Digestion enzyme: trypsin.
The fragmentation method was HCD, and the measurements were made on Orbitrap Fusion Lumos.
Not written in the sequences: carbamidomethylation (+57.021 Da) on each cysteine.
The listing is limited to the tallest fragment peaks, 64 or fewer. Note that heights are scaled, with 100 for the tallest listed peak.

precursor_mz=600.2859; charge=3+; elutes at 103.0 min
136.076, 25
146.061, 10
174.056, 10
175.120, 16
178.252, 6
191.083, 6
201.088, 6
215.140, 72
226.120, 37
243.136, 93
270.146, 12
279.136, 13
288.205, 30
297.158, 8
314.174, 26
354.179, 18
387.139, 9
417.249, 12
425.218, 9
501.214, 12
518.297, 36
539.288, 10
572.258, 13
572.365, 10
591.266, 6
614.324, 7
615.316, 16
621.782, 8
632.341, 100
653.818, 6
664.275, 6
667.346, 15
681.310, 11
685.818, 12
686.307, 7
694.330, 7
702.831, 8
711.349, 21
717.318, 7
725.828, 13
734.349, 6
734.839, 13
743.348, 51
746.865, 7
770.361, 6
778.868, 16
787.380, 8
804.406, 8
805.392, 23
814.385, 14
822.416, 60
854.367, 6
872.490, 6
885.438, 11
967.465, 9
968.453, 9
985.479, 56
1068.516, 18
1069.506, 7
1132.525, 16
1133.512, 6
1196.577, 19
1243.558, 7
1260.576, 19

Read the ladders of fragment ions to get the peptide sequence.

The precursor, m/z 600.2859 with charge state 3+, has neutral mass 1797.836 Da.

Reading from the C-terminal end, the y series starts at water plus a proton (19.018):
y1 175.120: +156.102 = R
y2 288.205: +113.085 = L/I
y3 417.249: +129.044 = E
y4 518.297: +101.048 = T
y5 632.341: +114.044 = N
y6 822.416: +190.075 = W(+3.99)
y7 985.479: +163.063 = Y
y8 1132.525: +147.046 = M(+15.99)
y9 1260.576: +128.051 = Q
What remains between the final y ion and the whole peptide (MH+)? 538.27 = a gap, left open

b series, read from the N-terminus, starting from a proton (1.007):
b2 243.136: +242.129 = a gap that fits E + L/I, or K + N (order open)
b3 314.174: +71.038 = A
b5 539.288: +225.114 = a gap that fits P + Q (order open)
b6 667.346: +128.058 = Q
b7 814.385: +147.039 = M(+15.99)

Combined: [242.129]A[225.114]QM(ox)YW(kyn)NTELR. These steps give only the mass of each gap. Leu and Ile weigh the same, so both are written L.

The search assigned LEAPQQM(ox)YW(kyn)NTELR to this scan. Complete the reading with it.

Gap 242.129 -> LE (242.127)
Gap 225.114 -> PQ (225.111)
Its calculated mass is 1797.836 Da, and the precursor gives 1797.836.

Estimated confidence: fairly confident, 90%
Assignments: {"immonium Y": 136.076, "y1": 175.120, "int. EA": 201.088, "a2": 215.140, "int. PQ": 226.120, "b2": 243.136, "y2": 288.205, "int. APQ": 297.158, "b3": 314.174, "int. PQQ": 354.179, "y3": 417.249, "int. APQQ": 425.218, "int. PQQM(ox)": 501.214, "y4": 518.297, "b5": 539.288, "y5-18": 614.324, "y5-17": 615.316, "y9-18^2": 621.782, "y5": 632.341, "b6": 667.346, "y10-18^2": 685.818, "y10-17^2": 686.307, "y11-64^2": 711.349, "y11-18^2": 734.349, "y11-17^2": 734.839, "y11^2": 743.348, "y12-64^2": 746.865, "y12-17^2": 770.361, "y12^2": 778.868, "y6-18": 804.406, "y6-17": 805.392, "b7": 814.385, "y6": 822.416, "y7-18": 967.465, "y7-17": 968.453, "y7": 985.479, "y8-64": 1068.516, "y8": 1132.525, "y9-64": 1196.577, "y9-17": 1243.558, "y9": 1260.576}